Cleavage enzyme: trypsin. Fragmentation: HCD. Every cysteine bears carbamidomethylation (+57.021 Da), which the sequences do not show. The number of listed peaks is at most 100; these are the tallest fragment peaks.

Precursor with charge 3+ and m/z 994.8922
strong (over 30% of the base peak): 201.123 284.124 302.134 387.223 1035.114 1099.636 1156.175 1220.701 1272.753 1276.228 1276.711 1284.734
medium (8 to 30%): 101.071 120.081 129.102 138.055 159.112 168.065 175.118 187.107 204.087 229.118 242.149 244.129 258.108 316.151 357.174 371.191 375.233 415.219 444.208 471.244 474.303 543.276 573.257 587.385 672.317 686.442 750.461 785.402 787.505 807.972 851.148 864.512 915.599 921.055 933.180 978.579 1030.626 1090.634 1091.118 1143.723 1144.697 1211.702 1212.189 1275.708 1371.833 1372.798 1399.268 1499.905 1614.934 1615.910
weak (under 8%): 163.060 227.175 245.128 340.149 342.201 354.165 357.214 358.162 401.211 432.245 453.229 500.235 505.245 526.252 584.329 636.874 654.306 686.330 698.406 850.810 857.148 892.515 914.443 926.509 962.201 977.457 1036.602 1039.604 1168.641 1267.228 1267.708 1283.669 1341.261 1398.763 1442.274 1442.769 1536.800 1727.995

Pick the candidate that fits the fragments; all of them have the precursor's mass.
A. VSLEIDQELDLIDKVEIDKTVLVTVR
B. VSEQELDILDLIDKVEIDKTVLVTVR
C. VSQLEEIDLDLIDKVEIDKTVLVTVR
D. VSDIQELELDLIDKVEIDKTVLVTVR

Candidate D: VSDIQELELDLIDKVEIDKTVLVTVR.

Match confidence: 0.99
Peak assignments:
y1: 175.118
y3: 375.233
y4: 474.303
y5: 587.385
y7: 787.505
y8: 915.599
y9: 1030.626
y10: 1143.723
y11: 1272.753
y11^2+: 636.874
y12: 1371.833
y13: 1499.905
y13^2+: 750.461
y14: 1614.934
y14^2+: 807.972
y15: 1727.995
y15^2+: 864.512
y16^2+: 921.055
y17^2+: 978.579
y18^2+: 1035.114
y19^2+: 1099.636
y20^2+: 1156.175
y21^2+: 1220.701
y22^2+: 1284.734
y23^2+: 1341.261
y24^2+: 1398.763
y25^2+: 1442.274
b2: 187.107
b3: 302.134
b4: 415.219
b5: 543.276
b6: 672.317
b7: 785.402
b8: 914.443
y19-18^2+: 1090.634
y19-17^2+: 1091.118
y21-18^2+: 1211.702
y21-17^2+: 1212.189
y22-18^2+: 1275.708
y22-17^2+: 1276.228
b3-18: 284.124
b5-17: 526.252
b6-18: 654.306
a2: 159.112
a4: 387.223
internal TV: 201.123
internal LI: 227.175
internal DI: 229.118
internal IQ: 242.149
internal DK: 244.129
internal QE: 258.108
internal SDI: 316.151
internal ELD-18: 340.149
internal LDL: 342.201
internal DIQ: 357.174
internal IDK: 357.214
internal ELD: 358.162
internal IQE: 371.191
internal SDIQ: 444.208
internal LELD: 471.244
internal QELE: 500.235
immonium Q: 101.071
y24^2+ isotope: 1399.268
y25^2+ isotope: 1442.769